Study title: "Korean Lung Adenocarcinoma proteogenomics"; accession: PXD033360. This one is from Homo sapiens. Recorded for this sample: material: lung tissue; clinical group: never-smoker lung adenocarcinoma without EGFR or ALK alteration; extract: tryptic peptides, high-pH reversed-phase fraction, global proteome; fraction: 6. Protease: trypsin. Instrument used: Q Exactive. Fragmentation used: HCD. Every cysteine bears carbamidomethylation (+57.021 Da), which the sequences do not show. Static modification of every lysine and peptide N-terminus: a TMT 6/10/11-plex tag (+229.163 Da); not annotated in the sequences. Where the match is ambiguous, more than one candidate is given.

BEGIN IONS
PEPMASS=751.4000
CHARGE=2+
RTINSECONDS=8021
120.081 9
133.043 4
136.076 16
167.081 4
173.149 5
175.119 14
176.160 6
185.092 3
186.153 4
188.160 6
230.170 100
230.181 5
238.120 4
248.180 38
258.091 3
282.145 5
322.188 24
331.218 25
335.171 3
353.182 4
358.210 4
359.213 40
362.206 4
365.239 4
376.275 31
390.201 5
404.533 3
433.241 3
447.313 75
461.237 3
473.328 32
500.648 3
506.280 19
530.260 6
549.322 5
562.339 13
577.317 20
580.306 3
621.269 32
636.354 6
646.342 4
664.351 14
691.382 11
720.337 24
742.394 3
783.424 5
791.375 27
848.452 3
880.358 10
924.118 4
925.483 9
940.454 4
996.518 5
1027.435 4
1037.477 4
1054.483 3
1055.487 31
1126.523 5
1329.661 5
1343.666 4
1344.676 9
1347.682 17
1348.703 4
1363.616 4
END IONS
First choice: EFASFEDAK
Chance of being right: 0.99
Also possible: n/a
Modifications: only the fixed ones; Molecular formula: C63[13C]8H106N12[15N]2O21; Calculated mass: 1500.7866 Da; Precursor error: -0.8 ppm; Explained intensity: 54%; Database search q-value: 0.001; Protein: Nucleolin (NCL, P19338); Neutral mass: 1500.785 Da; Peptide ends: one end was not made by the enzyme; Order not shown by the fragments: none
Annotated peaks: y1 at 376.275; y2 at 447.313; y3 at 562.339; y4 at 691.382; y6 at 925.483; y7 at 996.518; b1 at 359.213; b2 at 506.280; b3 at 577.317; b4 at 664.351; b6 at 940.454; b7 at 1055.487; b8 at 1126.523; b4-H2O at 646.342; b7-H2O at 1037.477; a1 at 331.218; a3 at 549.322; a4 at 636.354; prec-H2O(2+) at 742.394; F immonium at 120.081; cleaved tag at 230.170